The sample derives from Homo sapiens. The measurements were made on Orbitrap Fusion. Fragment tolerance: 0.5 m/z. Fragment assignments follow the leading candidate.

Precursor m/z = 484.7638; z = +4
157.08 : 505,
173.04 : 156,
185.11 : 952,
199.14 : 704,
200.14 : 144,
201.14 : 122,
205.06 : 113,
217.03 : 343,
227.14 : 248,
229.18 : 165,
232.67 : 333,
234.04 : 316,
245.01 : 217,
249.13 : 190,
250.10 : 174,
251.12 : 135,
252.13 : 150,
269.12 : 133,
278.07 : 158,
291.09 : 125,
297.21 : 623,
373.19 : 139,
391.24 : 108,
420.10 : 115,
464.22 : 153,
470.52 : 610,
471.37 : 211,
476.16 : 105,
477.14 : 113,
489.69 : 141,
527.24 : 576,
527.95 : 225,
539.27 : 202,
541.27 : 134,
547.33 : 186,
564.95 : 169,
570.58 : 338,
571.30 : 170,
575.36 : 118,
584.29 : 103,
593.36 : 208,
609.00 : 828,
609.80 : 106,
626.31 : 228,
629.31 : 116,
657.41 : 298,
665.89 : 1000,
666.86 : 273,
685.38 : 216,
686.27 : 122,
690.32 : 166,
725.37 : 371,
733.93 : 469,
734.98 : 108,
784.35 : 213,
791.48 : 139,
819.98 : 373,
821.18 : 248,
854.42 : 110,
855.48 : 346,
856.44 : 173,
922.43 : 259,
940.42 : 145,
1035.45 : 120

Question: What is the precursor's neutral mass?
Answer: The calculation (m/z − 1.00728) × 4 returns 1935.026 Da.

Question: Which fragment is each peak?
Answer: 185.11: y1 +R[Label:13C(6)15N(4)] | 464.22: y3 +LR[Label:13C(6)15N(4)] | 232.67: y3++ | 593.36: y4 +E | 297.21: y4++ | 940.42: y7 +TMD | 527.24: y8++ +I | 609.00: y9++ +Y | 665.89: y10++ +N | 733.93: y11++ +K[Label:13C(6)15N(2)] | 791.48: y12++ +D | 819.98: y13++ +G | 855.48: y14++ +A | 570.58: y14+++ | 227.14: b2 +IL | 575.36: y4-H2O | 690.32: y5-H2O | 922.43: y7-H2O | 199.14: a2

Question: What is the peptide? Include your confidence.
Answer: ILAGDK[Label:13C(6)15N(2)]NYITMDELR[Label:13C(6)15N(4)]R[Label:13C(6)15N(4)]
Assignment confidence: 0.99

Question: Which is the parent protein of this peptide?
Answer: Alpha-actinin-1 (ACTN1, P12814), residues 835 to 850.

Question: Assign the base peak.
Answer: m/z 665.89 is labelled y10++, which refers to the last 10 residues (NYITMDELRR), charge 2+.

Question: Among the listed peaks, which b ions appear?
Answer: b2.